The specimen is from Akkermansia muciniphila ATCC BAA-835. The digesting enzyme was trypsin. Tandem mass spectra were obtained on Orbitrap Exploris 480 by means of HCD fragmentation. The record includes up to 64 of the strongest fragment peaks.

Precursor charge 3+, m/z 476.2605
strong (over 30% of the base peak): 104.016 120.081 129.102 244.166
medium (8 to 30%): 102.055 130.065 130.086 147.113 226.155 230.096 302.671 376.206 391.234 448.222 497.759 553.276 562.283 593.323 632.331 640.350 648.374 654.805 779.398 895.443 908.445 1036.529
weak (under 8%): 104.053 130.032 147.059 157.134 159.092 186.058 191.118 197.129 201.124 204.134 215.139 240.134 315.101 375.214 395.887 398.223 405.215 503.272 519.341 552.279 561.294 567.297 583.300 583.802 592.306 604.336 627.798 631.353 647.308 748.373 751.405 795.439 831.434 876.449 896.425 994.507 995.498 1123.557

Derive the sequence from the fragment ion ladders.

Neutral mass 1425.760 Da (precursor m/z 476.2605, 3+).

y series (read from the C-terminus; start 19.018, water plus a proton):
y1 147.113: +128.095 = K
y2 244.166: +97.053 = P
y3 391.234: +147.068 = F
y5 648.374: +257.140 = a gap that could be E + K, or R + T
y6 795.439: +147.065 = F
Remaining mass between the last y ion and MH+: 631.33 = a gap, not read here

b ladder from the N-terminus, baseline proton = 1.007:
b(n) 375.214: +374.207 = a gap, not read here
b(n) 561.294: +186.080 = W
b(n) 632.331: +71.037 = A
b(n) 779.398: +147.067 = F
b(n) 908.445: +129.047 = E
b(n) 1036.529: +128.084 = K
Going from the last b ion to the whole peptide (MH+ minus water): 372.23 = a gap, not read here

Combined: {374.207}WAFEKFPK. These steps give only the mass of each gap.

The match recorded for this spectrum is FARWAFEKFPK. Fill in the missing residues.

The gap of 374.207 is FAR, calculated 374.207.
The whole peptide comes to 1425.756 Da, against 1425.760 measured.

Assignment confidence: confident
Annotation: imm. E = 102.06 | imm. F = 120.08 | y1-H2O+ = 129.10 | y1-NH3+ = 130.09 | y1+ = 147.11 | imm. W = 159.09 | a2+ = 191.12 | y2-H2O+ = 226.16 | y2+ = 244.17 | b3+ = 375.21 | y3+ = 391.23 | y6++ = 398.22 | int. FEK = 405.22 | int. FEKF = 552.28 | b4+ = 561.29 | b9-H2O++ = 583.30 | b9-H2O++ M+1 = 583.80 | b9++ = 592.31 | a5+ = 604.34 | b5+ = 632.33 | y10++ = 640.35 | y5+ = 648.37 | a6+ = 751.41 | b6+ = 779.40 | y6+ = 795.44 | b7+ = 908.45 | b8+ = 1036.53